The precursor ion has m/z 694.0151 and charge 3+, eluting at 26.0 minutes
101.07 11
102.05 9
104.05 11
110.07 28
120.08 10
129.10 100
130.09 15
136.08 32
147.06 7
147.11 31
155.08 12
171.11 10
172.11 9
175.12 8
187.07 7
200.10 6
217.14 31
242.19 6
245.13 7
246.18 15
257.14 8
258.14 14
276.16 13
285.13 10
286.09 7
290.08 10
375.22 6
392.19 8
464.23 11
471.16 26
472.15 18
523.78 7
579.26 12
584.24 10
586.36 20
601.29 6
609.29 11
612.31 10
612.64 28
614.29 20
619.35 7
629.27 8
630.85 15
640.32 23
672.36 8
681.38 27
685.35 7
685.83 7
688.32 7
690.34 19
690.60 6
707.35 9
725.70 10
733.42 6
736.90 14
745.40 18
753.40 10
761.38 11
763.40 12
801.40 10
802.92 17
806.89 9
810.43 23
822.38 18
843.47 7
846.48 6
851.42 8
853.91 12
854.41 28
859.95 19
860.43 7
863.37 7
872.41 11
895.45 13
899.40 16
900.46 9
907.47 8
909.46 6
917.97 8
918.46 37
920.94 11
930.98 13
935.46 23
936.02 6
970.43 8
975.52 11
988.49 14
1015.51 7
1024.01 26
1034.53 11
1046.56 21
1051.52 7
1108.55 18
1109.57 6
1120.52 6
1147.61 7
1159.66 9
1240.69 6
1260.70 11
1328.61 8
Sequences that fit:
* MIKGEGQ(deam)GMLVLDKDMSAR: moderate
* MIKGEGQGMLVLDKDMSAR picked at isotope +1: very weak
Deamidation and a 13C precursor both add about 1 Da.
Observed mass: 2079.023 Da
Marked peaks under the best match: 175.12 = y1, 464.23 = y4, 579.26 = y5, 707.35 = y6, 822.38 = y7, 935.46 = y8, 1034.53 = y9, 1147.61 = y10, 761.38 = y14²⁺, 854.41 = y16²⁺, 918.46 = y17²⁺, 245.13 = b2, 217.14 = a2, 102.05 = immonium E, 104.05 = immonium M

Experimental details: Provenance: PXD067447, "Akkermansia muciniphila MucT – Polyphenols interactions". Sampled organism(s): Akkermansia muciniphila ATCC BAA-835. Recorded for this sample: strain: MucT (ATCC BAA-835); material: cells; medium: basal medium; treatment: vehicle control; time: 21 h. Proteolytic enzyme: trypsin. Tandem mass spectra were obtained on Orbitrap Exploris 480 by means of HCD fragmentation.